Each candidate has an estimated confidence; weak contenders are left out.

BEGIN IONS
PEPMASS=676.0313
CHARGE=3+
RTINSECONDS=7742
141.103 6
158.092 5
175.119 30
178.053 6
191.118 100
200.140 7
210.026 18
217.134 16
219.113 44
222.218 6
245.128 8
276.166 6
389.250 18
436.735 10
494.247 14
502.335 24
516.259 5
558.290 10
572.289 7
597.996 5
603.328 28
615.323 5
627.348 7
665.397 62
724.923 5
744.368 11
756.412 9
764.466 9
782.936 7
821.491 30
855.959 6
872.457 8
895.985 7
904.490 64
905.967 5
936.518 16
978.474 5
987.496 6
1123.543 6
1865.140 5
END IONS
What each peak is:
* 175.119 = y1
* 276.166 = y2
* 389.250 = y3
* 502.335 = y4
* 665.397 = y5
* 764.466 = y6
* 821.491 = y7
* 936.518 = y8
* 724.923 = y12++
* 855.959 = y14++
* 904.490 = y15++
* 603.328 = y15+++
* 219.113 = b2
* 158.092 = y1-NH3
* 895.985 = y15-NH3++
* 191.118 = a2
* 217.134 = internal-PF-CO
* 245.128 = internal-PF
* 516.259 = internal-PFDR
* 615.323 = internal-PFDRV
* 744.368 = internal-PFDRVE
Sequence: FAPFDRVEKDGVYILTR
Confidence in the match: 0.99
Formula: C94H144N24O26
Theoretical neutral mass: 2025.0684 Da
Precursor mass error: +1.8 ppm
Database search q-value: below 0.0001
Species: Leishmania tarentolae

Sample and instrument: Species listed for the study: Leishmania tarentolae and Trypanosoma cruzi cruzi. Protein cleavage by trypsin. Fragment spectra were generated by HCD and measured on Q Exactive.